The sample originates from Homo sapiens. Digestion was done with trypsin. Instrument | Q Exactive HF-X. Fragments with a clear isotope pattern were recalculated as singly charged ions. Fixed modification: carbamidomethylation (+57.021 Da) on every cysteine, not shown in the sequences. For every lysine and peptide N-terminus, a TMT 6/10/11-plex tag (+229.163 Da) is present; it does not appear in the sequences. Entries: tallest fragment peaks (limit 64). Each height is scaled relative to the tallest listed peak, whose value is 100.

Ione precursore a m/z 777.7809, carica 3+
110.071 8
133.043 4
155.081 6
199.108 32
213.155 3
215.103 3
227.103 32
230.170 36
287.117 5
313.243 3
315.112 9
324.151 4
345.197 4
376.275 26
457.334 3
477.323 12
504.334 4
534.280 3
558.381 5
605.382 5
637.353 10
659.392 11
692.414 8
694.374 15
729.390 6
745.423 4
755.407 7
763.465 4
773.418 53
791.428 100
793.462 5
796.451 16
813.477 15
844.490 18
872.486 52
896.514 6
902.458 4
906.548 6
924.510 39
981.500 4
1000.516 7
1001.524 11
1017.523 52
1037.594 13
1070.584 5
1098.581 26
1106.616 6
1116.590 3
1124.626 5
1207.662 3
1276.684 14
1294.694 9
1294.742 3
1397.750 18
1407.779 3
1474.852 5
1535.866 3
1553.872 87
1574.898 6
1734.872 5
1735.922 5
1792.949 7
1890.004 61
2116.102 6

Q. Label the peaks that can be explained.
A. 924.510 b6; 230.170 intact tag; 376.275 y1; 796.451 b5; 1037.594 b7; 659.392 b4; 1294.694 b10-H2O; 110.071 imm. H; 692.414 y4; 906.548 y6; 1106.616 b8-H2O; 896.514 a6; 1124.626 b8; 605.382 y3; 793.462 y5; 504.334 y2; 1294.742 y10; 1207.662 b9-H2O; 1407.779 b11-H2O

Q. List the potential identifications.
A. TISQHQISTSIITSTQK - 99%

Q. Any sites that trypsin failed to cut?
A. None.

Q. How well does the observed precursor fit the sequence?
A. That is an error of -0.1 ppm, since the calculated m/z is 777.7810.

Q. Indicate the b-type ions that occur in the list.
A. b4, b5, b6, b7 and b8.

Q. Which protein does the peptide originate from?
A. NADH-ubiquinone oxidoreductase chain 5 (MT-ND5, P03915), residues 565 to 581.